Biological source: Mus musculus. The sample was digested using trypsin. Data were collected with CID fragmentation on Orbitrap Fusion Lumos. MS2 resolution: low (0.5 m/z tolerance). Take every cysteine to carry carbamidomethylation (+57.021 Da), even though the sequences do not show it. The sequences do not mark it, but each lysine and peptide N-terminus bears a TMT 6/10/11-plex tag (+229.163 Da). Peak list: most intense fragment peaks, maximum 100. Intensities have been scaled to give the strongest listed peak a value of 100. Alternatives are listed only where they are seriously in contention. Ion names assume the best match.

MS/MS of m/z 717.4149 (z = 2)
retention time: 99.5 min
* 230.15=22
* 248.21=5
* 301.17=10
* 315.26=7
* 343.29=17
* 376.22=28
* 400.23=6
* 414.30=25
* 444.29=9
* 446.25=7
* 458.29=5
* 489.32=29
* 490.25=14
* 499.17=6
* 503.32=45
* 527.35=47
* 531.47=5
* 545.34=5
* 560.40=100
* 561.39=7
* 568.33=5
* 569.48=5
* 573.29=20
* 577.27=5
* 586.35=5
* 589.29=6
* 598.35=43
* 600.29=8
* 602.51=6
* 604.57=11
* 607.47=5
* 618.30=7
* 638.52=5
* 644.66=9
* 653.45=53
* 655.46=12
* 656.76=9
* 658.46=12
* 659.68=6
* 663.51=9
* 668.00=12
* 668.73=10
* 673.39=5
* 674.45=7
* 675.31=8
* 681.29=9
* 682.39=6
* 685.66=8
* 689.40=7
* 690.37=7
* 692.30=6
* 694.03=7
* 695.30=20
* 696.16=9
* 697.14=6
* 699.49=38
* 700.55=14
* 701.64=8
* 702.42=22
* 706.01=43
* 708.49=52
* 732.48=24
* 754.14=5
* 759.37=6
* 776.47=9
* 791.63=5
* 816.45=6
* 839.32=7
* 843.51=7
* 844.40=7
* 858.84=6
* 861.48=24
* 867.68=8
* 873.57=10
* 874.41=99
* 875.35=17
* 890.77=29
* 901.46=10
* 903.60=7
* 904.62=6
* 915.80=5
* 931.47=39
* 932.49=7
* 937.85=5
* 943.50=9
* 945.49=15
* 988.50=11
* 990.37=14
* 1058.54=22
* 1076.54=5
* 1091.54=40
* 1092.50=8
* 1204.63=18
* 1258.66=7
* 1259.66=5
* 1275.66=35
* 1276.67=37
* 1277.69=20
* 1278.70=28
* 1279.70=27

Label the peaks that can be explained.
376.22 → y1
489.32 → y2
560.40 → y3
675.31 → y4
732.48 → y5
861.48 → y6
990.37 → y7
1091.54 → y8
343.29 → b1
444.29 → b2
573.29 → b3
702.42 → b4
759.37 → b5
874.41 → b6
945.49 → b7
1058.54 → b8
843.51 → y6-H2O
844.40 → y6-NH3
315.26 → a1
545.34 → a3
708.49 → parent-H2O++
561.39 → y3 isotope
875.35 → b6 isotope
1092.50 → y8 isotope

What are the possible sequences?
LTEEGDALK (prob. 99%)

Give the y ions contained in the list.
y1, y2, y3, y4, y5, y6, y7 and y8.

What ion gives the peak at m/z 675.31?
The peak at m/z 675.31 is assigned to y4, which represents the last 4 residues (DALK), charge 1+.

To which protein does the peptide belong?
A-kinase anchor protein 12 (Akap12, Q9WTQ5), residues 1653 to 1661.

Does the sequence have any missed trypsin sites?
Count: 0.